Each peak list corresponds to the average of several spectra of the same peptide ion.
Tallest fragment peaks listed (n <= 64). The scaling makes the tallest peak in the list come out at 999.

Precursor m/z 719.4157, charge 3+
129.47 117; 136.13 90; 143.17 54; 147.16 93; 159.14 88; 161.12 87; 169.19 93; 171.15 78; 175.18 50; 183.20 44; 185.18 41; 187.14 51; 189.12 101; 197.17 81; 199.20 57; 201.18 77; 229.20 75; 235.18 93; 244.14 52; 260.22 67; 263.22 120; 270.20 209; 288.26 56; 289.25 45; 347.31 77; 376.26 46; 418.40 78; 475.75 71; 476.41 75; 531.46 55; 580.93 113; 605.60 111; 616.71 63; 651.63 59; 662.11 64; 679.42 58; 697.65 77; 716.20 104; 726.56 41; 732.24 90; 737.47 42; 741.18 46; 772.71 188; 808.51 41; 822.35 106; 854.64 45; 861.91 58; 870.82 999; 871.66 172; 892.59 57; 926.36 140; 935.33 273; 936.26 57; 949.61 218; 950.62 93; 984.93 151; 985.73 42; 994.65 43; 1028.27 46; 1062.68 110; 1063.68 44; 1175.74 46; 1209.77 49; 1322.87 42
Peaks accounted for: 147.16 y1 +K, 347.31 y3 +SL, 418.40 y4 +A, 531.46 y5 +I, 854.64 y8 +PII, 716.20 y12++, 772.71 y13++ +L, 822.35 y14++ +V, 870.82 y15++ +P, 580.93 y15+++, 935.33 y16++ +E, 984.93 y17++ +V, 1028.27 y18++ +S, 189.12 b2 +TS, 288.26 b3 +V, 726.56 b7, 171.15 b2-H2O, 270.20 b3-H2O, 161.12 a2, 136.13 imm Y
Rank 1: TSVEPVLEQYRPIIIASLK (prob. 0.99)
Mods: none
Monoisotopic mass: 2155.2253 Da
Matched intensity: 48%
Stretches of unproven order: E8-R11, P12-I14, S17-L18

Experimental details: The sample material stems from Zea mays. The experiment used HCD for fragmentation. Fragment m/z values are accurate only to about 0.5.